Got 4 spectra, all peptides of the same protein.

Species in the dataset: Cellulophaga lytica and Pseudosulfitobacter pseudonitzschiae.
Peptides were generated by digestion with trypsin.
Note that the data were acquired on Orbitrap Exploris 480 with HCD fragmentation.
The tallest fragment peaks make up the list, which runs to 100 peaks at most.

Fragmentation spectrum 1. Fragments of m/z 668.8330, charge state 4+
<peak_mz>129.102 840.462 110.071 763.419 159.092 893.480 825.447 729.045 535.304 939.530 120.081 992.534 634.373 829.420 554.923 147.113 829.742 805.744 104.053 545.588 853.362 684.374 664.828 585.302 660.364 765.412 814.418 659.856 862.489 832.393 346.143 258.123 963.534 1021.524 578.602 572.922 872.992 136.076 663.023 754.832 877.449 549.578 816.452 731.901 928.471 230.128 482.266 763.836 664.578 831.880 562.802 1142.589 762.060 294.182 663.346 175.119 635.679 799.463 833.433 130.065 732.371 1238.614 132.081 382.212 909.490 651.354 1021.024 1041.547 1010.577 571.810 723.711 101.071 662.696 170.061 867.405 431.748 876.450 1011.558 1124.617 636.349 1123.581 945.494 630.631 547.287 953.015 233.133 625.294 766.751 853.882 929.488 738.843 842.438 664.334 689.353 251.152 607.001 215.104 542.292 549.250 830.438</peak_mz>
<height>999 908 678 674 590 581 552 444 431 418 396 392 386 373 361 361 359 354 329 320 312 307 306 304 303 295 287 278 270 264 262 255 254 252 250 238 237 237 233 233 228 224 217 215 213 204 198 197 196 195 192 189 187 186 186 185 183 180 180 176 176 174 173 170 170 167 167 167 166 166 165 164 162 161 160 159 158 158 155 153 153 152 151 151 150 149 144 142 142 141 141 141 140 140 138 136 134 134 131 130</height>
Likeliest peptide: WAMDKGDGATNHLQHAVGVVYQFK
Estimated confidence: confident, 99%
Assigned peaks: Imm-Q at 101.071 | Imm-M at 104.053 | Imm-H at 110.071 | Imm-F at 120.081 | y1-H2O at 129.102 | Imm-Y at 136.076 | y1 at 147.113 | Imm-W at 159.092 | a2 at 230.128 | b2 at 258.123 | y2 at 294.182 | y14^3 at 547.287 | b15^3 at 554.923 | b16^3 at 578.602 | y4 at 585.302 | b18^3 at 630.631 | precursor-H2O^4 at 664.334 | precursor-NH3^4 at 664.578 | precursor-NH3^4 isotope at 664.828 | y5 at 684.374 | y20^3 at 723.711 | b14-NH3^2 at 754.832 | y21^3 at 762.060 | y13^2 at 763.419 | y22^3 at 805.744 | y23^3 at 829.420 | b15^2 at 831.880 | y7 at 840.462 | b16^2 at 867.405 | y8 at 939.530 | y9 at 1010.577 | y19^2 at 1021.024 | y19^2 isotope at 1021.524 | y21^2 at 1142.589

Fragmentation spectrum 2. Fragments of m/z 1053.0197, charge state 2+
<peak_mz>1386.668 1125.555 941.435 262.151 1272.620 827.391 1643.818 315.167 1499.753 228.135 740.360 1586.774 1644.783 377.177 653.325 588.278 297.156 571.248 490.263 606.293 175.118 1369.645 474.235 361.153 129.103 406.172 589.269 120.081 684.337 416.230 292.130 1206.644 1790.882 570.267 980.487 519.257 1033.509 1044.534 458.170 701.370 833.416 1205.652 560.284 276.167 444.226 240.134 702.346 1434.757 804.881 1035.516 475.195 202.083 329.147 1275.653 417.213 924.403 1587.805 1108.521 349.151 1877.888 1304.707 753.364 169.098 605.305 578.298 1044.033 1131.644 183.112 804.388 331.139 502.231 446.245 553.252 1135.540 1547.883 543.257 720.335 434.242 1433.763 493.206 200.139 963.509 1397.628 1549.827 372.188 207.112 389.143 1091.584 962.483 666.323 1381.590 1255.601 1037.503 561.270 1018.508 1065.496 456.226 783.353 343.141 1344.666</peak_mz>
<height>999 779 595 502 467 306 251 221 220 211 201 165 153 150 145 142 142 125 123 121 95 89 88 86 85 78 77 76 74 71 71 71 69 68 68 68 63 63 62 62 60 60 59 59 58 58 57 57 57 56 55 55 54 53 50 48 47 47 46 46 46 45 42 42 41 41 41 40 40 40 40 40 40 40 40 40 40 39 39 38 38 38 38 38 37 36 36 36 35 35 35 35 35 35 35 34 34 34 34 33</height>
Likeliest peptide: INSFGSINFALNSSYLDSR
Estimated confidence: confident, 99%
Assigned peaks: Imm-F at 120.081 | y1 at 175.118 | a2 at 200.139 | internal-NS at 202.083 | b2 at 228.135 | y2 at 262.151 | internal-SFG at 292.130 | b3-H2O at 297.156 | b3 at 315.167 | internal-NSF-H2O at 331.139 | internal-NSF at 349.151 | internal-GSIN at 372.188 | y3 at 377.177 | internal-NSFG at 406.172 | b4-H2O at 444.226 | y4 at 490.263 | b5-NH3 at 502.231 | b5 at 519.257 | a6 at 578.298 | b6-H2O at 588.278 | b6-NH3 at 589.269 | b6 at 606.293 | y5 at 653.325 | b7-H2O at 701.370 | b7-NH3 at 702.346 | y6 at 740.360 | y7 at 827.391 | b8 at 833.416 | y8-NH3 at 924.403 | y8 at 941.435 | b9-H2O at 962.483 | b9 at 980.487 | b10-H2O at 1033.509 | y10-NH3 at 1108.521 | y10 at 1125.555 | y11-NH3 at 1255.601 | y11 at 1272.620 | y12-NH3 at 1369.645 | y12 at 1386.668 | y13 at 1499.753 | y14 at 1586.774 | y15 at 1643.818 | y16 at 1790.882

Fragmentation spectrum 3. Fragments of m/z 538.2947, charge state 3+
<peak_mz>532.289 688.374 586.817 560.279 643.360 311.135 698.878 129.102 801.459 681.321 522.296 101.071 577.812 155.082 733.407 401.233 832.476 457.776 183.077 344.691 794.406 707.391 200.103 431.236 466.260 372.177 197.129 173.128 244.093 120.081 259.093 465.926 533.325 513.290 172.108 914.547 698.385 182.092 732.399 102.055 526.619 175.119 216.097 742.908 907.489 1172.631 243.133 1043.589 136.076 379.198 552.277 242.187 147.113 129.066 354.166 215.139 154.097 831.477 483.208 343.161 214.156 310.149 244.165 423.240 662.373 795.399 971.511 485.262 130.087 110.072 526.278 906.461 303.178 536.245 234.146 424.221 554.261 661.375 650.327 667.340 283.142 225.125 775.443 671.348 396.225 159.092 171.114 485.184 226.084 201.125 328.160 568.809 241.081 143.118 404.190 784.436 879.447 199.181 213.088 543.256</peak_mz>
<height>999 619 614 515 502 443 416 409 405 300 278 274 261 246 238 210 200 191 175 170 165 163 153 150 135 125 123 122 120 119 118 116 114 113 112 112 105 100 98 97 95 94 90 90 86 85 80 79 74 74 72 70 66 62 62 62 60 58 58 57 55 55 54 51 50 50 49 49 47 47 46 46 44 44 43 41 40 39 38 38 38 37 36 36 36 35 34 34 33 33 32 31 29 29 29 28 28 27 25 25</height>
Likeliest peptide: QAQIEEILKEQQR
Estimated confidence: confident, 99%
Assigned peaks: a1 at 101.071 | Imm-E at 102.055 | a2 at 172.108 | y1 at 175.119 | b2-H2O at 182.092 | b2-NH3 at 183.077 | b2 at 200.103 | internal-IE-CO at 215.139 | internal-IE-H2O at 225.125 | internal-EE-H2O at 241.081 | internal-LK at 242.187 | internal-IE at 243.133 | internal-EE at 259.093 | y2 at 303.178 | b3-H2O at 310.149 | b3-NH3 at 311.135 | b3 at 328.160 | y5^2 at 344.691 | internal-IEE-H2O at 354.166 | internal-IEE at 372.177 | y6^2 at 401.233 | b4-H2O at 423.240 | b4-NH3 at 424.221 | y3 at 431.236 | y7^2 at 457.776 | internal-IEEI at 485.262 | y8-H2O^2 at 513.290 | y8^2 at 522.296 | precursor-H2O^3 at 532.289 | y4-NH3 at 543.256 | b5-H2O at 552.277 | y4 at 560.279 | y9-H2O^2 at 577.812 | y9^2 at 586.817 | y10^2 at 643.360 | y5-NH3 at 671.348 | b6-H2O at 681.321 | y5 at 688.374 | y11-H2O^2 at 698.385 | y11-NH3^2 at 698.878 | y11^2 at 707.391 | y12^2 at 742.908 | y6-NH3 at 784.436 | b7-H2O at 794.406 | y6 at 801.459 | b8-H2O at 907.489 | y7 at 914.547 | y8 at 1043.589 | y9 at 1172.631

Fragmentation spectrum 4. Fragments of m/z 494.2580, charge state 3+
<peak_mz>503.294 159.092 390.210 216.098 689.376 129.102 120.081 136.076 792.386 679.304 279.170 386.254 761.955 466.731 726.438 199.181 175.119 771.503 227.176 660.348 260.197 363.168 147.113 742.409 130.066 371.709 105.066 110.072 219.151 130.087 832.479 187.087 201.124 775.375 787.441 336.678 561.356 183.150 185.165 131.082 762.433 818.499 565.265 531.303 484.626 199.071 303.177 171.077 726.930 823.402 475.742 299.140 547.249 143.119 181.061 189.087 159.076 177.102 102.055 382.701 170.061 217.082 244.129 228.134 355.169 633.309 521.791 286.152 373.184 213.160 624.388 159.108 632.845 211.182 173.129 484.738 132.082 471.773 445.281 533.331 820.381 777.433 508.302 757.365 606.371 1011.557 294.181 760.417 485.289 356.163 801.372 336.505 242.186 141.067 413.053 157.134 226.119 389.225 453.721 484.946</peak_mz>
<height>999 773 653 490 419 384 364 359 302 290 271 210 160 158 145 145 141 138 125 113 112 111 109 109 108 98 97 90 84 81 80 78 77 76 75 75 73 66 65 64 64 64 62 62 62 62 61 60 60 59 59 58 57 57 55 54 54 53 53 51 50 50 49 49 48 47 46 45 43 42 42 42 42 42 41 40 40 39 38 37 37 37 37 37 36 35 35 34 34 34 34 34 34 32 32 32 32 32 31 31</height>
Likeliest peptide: GTDKYNLWLSQR
Estimated confidence: confident, 99%
Assigned peaks: a2 at 131.082 | Imm-Y at 136.076 | b2-H2O at 141.067 | b2 at 159.076 | Imm-W at 159.092 | internal-LS-CO at 173.129 | y1 at 175.119 | internal-TD-CO at 189.087 | internal-TD-H2O at 199.071 | internal-LS at 201.124 | internal-SQ at 216.098 | internal-TD at 217.082 | internal-NL at 228.134 | internal-DK at 244.129 | y2-NH3 at 286.152 | y2 at 303.177 | y5-NH3^2 at 336.678 | y3-NH3 at 373.184 | y3 at 390.210 | y4-H2O at 485.289 | y4 at 503.294 | b5-H2O at 547.249 | b5 at 565.265 | b6 at 679.304 | y5 at 689.376 | b7 at 792.386

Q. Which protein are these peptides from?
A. OmpA/MotB domain protein (Celly_2609, F0R9T1, Cellulophaga lytica).

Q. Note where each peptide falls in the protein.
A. WAMDKGDGATNHLQHAVGVVYQFK (176-199), QAQIEEILKEQQR (212-224), INSFGSINFALNSSYLDSR (277-295), GTDKYNLWLSQR (325-336).

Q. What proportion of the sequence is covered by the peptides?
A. Covered: 68 of 393 residues = 17%.